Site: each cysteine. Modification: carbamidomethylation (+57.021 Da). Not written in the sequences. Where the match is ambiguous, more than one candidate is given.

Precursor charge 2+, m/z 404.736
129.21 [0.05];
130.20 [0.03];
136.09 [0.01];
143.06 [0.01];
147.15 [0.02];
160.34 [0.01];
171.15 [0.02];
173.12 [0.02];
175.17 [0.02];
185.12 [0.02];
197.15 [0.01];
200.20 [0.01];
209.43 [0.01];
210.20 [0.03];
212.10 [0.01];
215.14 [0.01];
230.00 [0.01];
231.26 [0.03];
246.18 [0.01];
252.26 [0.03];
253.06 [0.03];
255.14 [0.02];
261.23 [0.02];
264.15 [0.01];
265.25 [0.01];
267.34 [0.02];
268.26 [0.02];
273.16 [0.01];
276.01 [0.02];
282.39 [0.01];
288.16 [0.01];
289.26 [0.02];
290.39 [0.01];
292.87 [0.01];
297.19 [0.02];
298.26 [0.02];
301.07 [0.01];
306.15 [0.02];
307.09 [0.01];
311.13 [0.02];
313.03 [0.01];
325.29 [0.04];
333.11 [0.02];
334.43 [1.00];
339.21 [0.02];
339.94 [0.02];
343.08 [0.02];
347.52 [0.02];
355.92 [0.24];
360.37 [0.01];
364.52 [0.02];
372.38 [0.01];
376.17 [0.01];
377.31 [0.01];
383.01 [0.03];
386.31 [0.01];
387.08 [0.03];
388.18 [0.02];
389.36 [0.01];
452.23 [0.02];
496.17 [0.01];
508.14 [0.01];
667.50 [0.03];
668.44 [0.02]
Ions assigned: y1-18 129.21; b2 171.15; b3 334.43
Top hit: LGYEKAK
Confidence: speculative, 30%
Close rivals: other (fair, 70%)
Precursor neutral mass: 807.457 Da

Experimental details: The sample is from Saccharomyces cerevisiae. Proteins reduced/alkylated (TCEP, iodoacetamide), digested with LysC then trypsin, C18 desalted, phosphopeptides enriched with Ti(IV)-IMAC (flow-through kept for total protein); label-free LC-MS/MS on Orbitrap Fusion Lumos. Enzyme used for proteolysis: trypsin. Mass spectrometer: Orbitrap Fusion Lumos. Fragment masses are of low resolution, good to about 0.5 m/z.